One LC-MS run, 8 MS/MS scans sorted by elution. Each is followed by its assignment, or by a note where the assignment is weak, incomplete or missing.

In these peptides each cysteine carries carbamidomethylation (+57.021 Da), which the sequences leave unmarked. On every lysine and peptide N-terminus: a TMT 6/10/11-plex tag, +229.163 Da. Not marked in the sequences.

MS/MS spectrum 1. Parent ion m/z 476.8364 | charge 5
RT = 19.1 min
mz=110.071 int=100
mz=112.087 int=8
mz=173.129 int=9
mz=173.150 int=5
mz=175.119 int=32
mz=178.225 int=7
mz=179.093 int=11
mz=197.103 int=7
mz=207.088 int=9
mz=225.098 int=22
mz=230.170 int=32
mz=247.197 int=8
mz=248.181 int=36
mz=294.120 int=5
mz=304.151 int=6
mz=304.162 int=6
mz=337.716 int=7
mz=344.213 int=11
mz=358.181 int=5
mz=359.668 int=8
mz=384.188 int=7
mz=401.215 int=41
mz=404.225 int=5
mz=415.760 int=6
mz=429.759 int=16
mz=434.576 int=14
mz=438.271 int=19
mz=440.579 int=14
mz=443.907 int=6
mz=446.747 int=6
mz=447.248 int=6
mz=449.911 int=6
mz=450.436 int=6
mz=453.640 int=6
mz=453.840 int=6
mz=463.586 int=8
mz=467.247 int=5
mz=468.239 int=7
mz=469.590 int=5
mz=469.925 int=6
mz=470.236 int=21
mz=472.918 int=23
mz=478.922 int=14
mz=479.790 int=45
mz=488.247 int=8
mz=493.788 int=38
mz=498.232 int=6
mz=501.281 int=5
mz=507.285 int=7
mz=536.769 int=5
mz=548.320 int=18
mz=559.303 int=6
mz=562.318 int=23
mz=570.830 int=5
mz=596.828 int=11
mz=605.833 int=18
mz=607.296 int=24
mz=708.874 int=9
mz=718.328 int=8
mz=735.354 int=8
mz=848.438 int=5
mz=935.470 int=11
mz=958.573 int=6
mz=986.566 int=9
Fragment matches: nothing assigned
Top hit: unknown

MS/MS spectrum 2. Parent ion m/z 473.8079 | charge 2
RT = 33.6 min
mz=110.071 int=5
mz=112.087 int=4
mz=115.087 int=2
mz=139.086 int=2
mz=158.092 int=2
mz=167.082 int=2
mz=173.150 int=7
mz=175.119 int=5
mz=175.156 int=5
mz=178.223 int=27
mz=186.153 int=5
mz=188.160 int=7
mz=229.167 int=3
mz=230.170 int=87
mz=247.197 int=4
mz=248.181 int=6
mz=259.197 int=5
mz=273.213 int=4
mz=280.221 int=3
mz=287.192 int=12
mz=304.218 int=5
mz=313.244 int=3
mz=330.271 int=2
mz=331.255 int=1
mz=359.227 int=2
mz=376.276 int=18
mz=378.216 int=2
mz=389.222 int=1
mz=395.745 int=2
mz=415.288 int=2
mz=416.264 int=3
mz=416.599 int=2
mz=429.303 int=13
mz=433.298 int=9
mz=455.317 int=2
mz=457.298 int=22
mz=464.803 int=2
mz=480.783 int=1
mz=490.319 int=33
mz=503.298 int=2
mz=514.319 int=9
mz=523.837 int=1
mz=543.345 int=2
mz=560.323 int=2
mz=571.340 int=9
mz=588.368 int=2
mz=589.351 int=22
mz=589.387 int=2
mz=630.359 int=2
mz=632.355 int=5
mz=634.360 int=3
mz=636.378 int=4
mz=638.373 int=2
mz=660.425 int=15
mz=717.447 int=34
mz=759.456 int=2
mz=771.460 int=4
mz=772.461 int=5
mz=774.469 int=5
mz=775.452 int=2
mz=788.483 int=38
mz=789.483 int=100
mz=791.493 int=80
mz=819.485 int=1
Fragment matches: nothing assigned
Top hit: none found

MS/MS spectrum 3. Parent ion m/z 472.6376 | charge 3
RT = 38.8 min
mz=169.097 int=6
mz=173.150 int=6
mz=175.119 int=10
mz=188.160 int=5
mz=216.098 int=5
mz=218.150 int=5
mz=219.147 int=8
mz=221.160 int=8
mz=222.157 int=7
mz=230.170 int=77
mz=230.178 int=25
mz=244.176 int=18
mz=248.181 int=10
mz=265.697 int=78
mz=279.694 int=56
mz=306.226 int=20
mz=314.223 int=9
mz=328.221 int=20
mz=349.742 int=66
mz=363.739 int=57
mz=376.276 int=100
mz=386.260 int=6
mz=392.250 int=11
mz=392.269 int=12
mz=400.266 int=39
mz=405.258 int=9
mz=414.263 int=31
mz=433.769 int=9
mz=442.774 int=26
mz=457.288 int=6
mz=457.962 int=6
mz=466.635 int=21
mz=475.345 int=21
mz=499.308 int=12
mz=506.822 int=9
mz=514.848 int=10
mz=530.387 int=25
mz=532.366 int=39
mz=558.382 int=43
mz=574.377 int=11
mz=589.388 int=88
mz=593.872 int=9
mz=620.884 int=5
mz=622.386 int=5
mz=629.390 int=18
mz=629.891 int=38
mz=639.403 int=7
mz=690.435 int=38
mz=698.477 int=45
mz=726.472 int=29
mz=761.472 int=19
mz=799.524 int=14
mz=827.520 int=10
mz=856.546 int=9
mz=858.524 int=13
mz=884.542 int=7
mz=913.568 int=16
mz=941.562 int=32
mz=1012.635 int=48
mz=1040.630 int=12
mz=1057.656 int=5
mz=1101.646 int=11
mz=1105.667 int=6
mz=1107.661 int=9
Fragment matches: nothing assigned
Top hit: no reliable match

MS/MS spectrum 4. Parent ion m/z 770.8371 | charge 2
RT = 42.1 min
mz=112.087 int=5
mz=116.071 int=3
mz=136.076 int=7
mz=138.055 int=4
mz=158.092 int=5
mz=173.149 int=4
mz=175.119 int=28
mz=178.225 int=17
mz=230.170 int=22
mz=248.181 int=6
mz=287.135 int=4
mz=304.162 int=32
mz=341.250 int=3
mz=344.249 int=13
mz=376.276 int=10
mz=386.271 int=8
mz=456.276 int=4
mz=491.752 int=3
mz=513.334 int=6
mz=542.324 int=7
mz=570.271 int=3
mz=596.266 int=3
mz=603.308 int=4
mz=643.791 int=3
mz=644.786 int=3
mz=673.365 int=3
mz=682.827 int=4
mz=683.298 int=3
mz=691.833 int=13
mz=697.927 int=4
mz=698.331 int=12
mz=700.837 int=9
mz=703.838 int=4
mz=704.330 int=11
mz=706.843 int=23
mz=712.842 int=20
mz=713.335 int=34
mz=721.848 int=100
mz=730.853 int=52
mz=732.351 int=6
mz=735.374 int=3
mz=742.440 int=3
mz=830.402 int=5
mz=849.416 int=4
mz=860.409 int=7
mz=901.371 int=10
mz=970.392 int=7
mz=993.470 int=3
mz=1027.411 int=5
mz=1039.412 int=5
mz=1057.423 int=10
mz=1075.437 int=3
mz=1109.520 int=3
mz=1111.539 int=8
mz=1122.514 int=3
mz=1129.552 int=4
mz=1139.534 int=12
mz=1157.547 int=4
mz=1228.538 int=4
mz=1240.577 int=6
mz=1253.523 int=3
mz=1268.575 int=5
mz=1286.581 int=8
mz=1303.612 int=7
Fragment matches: 175.119 [y1], 304.162 [y2], 596.266 [y4], 683.298 [y5], 901.371 [y7], 386.271 [b1], 158.092 [y1-17], 287.135 [y2-17], 970.392 [y8-98], 1057.423 [y9-98], 456.276 [b2-17], 542.324 [b3-98], 673.365 [b4-98], 1139.534 [b8-98], 570.271 [b8-98^2+], 1268.575 [b9-98], 721.848 [precursor-98^2+], 112.087 [imm(R-17)], 136.076 [imm(Y)], 230.170 [cleaved tag]
Top hit: RSS[Phospho]MSSYEER (probable)

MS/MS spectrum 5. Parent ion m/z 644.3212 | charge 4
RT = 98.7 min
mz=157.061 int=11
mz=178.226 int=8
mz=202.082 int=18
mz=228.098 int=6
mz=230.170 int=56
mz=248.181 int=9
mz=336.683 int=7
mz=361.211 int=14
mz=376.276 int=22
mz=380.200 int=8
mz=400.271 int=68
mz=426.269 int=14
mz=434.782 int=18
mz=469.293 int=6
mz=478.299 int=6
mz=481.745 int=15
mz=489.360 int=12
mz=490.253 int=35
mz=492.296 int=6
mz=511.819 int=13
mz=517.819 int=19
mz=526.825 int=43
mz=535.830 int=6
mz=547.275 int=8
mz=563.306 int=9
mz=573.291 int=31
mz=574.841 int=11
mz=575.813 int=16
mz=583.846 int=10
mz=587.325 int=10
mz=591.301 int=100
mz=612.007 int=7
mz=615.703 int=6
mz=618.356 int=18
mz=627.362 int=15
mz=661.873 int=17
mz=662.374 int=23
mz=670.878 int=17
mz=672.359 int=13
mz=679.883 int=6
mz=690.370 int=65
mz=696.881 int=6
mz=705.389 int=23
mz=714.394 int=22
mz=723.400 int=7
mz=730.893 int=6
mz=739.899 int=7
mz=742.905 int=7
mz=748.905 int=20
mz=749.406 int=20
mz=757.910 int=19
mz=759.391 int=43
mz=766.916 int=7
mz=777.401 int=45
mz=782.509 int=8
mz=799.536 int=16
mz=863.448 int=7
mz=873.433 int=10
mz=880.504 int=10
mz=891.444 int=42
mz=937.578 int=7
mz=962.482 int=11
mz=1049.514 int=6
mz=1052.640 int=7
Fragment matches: 376.276 [y1], 489.360 [y2], 799.536 [y5], 400.271 [y5^2+], 575.813 [y8^2+], 361.211 [b1], 490.253 [b2], 591.301 [b3], 690.370 [b4], 777.401 [b5], 891.444 [b6], 962.482 [b7], 1049.514 [b8], 782.509 [y5-17], 434.782 [y6-98^2+], 478.299 [y7-98^2+], 1052.640 [y8-98], 526.825 [y8-98^2+], 583.846 [y9-98^2+], 627.362 [y10-98^2+], 670.878 [y11-98^2+], 714.394 [y12-98^2+], 757.910 [y13-98^2+], 573.291 [b3-18], 672.359 [b4-18], 759.391 [b5-18], 873.433 [b6-18], 563.306 [a3], 662.374 [a4], 749.406 [a5], 863.448 [a6], 202.082 [SN internal], 230.170 [cleaved tag]
Top hit: METVSNASSSSNPSS[Phospho]PGRIK (confident)

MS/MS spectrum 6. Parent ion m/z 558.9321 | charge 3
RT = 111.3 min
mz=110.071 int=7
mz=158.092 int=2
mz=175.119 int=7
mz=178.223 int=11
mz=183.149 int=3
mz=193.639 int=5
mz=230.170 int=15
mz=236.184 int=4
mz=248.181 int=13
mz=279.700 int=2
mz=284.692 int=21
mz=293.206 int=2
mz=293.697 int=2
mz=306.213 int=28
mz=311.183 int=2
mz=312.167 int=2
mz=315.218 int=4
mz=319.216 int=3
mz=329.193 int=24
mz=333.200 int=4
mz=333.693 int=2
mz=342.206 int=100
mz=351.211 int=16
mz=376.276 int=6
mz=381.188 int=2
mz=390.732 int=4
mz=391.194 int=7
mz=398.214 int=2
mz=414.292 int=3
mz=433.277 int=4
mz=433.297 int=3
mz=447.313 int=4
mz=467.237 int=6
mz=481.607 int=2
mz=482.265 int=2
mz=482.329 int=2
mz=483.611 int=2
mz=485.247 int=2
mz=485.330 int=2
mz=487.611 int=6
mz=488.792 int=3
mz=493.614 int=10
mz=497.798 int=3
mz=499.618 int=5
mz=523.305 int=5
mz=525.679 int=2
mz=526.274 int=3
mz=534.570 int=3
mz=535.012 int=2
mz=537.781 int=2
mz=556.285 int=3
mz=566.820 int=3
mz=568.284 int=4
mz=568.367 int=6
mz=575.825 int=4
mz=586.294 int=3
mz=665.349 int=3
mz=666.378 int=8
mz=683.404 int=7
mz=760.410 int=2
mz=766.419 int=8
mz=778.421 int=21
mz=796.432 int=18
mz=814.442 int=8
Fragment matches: 175.119 [y1], 329.193 [y3], 193.639 [b1^2+], 391.194 [b4^2+], 158.092 [y1-17], 311.183 [y3-18], 312.167 [y3-17], 398.214 [y4-98], 485.247 [y5-98], 586.294 [y6-98], 796.432 [y8-98], 482.329 [b2-17], 568.367 [b3-98], 284.692 [b3-98^2+], 683.404 [b4-98], 342.206 [b4-98^2+], 390.732 [b5-98^2+], 497.798 [b7-98^2+], 537.781 [b7-18^2+], 526.274 [precursor-98^3+], 230.170 [cleaved tag]
Top hit: RIS[Phospho]DPLTSS[Phospho]PGR (probable)

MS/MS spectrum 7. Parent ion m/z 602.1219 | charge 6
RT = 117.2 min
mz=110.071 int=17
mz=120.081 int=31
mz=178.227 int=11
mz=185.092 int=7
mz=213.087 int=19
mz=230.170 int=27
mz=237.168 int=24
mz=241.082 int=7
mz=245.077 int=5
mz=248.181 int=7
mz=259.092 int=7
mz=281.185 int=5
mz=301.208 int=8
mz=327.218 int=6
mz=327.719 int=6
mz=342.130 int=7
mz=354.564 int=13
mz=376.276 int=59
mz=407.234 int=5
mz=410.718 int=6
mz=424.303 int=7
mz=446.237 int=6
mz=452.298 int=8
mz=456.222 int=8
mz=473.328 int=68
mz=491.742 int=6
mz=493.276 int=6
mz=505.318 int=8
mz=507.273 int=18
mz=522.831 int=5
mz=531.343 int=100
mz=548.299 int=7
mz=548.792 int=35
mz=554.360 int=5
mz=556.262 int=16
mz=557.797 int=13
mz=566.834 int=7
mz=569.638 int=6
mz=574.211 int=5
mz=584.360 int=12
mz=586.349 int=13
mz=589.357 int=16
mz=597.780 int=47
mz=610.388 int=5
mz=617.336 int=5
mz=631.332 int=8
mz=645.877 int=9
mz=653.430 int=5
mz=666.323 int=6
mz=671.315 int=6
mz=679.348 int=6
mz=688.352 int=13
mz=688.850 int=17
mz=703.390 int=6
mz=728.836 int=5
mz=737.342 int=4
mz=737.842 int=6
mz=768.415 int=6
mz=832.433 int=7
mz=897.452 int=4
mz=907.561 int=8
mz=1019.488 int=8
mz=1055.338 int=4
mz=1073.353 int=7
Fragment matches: 376.276 [y1], 473.328 [y2], 237.168 [y2^2+], 610.388 [y3], 531.343 [y7^2+], 354.564 [y7^3+], 645.877 [y9^2+], 703.390 [y10^2+], 832.433 [y12^2+], 456.222 [b5^2+], 491.742 [b6^2+], 556.262 [b7^2+], 737.342 [b10^2+], 522.831 [y7-17^2+], 554.360 [b3-98], 653.430 [b4-98], 327.218 [b4-98^2+], 407.234 [b5-98^2+], 507.273 [b7-98^2+], 557.797 [b8-98^2+], 597.780 [b8-18^2+], 631.332 [b9-98^2+], 671.315 [b9-18^2+], 688.352 [b10-98^2+], 185.092 [PD-28 internal], 213.087 [PD internal], 241.082 [EE-18 internal], 245.077 [DE internal], 259.092 [EE internal], 342.130 [PDE internal], 452.298 [PRVV internal], 589.357 [PRVVH internal], 110.071 [imm(H)], 120.081 [imm(F)], 230.170 [cleaved tag], 327.719 [b4-98^2+ isotope], 688.850 [b10-98^2+ isotope], 737.842 [b10^2+ isotope]
Top hit: RVS[Phospho]VCAETFNPDEEEEDNDPRVVHPK with an M+1 precursor (probable)

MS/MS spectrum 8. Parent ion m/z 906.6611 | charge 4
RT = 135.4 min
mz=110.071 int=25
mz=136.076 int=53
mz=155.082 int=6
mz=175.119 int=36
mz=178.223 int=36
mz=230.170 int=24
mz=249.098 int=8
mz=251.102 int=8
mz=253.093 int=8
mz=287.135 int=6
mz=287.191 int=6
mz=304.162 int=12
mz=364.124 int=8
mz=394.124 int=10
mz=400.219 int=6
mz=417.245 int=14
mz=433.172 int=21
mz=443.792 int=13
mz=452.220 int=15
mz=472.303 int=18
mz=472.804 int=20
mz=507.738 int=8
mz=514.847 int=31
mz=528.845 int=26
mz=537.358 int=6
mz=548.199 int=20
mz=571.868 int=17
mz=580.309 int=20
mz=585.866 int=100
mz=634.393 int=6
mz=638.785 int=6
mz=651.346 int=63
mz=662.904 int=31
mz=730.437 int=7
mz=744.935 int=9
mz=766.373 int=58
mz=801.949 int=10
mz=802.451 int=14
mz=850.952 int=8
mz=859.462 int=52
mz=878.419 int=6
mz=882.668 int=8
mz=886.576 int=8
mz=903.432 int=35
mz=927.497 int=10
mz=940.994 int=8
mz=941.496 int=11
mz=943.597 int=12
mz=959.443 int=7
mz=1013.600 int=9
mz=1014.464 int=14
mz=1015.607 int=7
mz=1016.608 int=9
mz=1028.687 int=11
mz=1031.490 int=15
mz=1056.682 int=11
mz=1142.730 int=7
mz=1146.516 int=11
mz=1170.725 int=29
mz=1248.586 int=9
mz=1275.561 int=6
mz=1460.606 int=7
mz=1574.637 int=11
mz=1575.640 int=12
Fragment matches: 175.119 [y1], 304.162 [y2], 417.245 [y3], 580.309 [y4], 651.346 [y5], 766.373 [y6], 903.432 [y7], 452.220 [y7^2+], 1031.490 [y8], 1146.516 [y9], 1275.561 [y10], 287.191 [b1], 886.576 [b4], 443.792 [b4^2+], 943.597 [b5], 472.303 [b5^2+], 1056.682 [b6], 528.845 [b6^2+], 1170.725 [b7], 585.866 [b7^2+], 634.393 [b8^2+], 662.904 [b9^2+], 801.949 [b11^2+], 859.462 [b12^2+], 940.994 [b13^2+], 287.135 [y2-17], 400.219 [y3-17], 1014.464 [y8-17], 507.738 [y8-17^2+], 1574.637 [y13-98], 850.952 [b12-17^2+], 1028.687 [a6], 1142.730 [a7], 155.082 [PG internal], 253.093 [HD internal], 394.124 [YDD internal], 433.172 [PGYD internal], 548.199 [PGYDD internal], 110.071 [imm(H)], 136.076 [imm(Y)], 230.170 [cleaved tag], 472.804 [b5^2+ isotope], 802.451 [b11^2+ isotope], 941.496 [b13^2+ isotope], 1575.640 [y13-98 isotope]
Top hit: GLKEGINPGYDDYADS[Phospho]DEDQHDAYLER (probable)

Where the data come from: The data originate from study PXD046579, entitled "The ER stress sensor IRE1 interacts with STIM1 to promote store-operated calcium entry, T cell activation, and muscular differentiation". Sample species: Mus musculus. Sample conditions: strain: mouse embryonic fibroblasts; material: cells; medium: 25 mM glucose medium; extract: Fe-NTA phosphopeptide enrichment; mixed genotypes: IRE1 knockout and IRE1 knockout with IRE1-HA re-expression. The peptides result from digestion with trypsin. Fragment spectra were generated by HCD and measured on Orbitrap Fusion Lumos.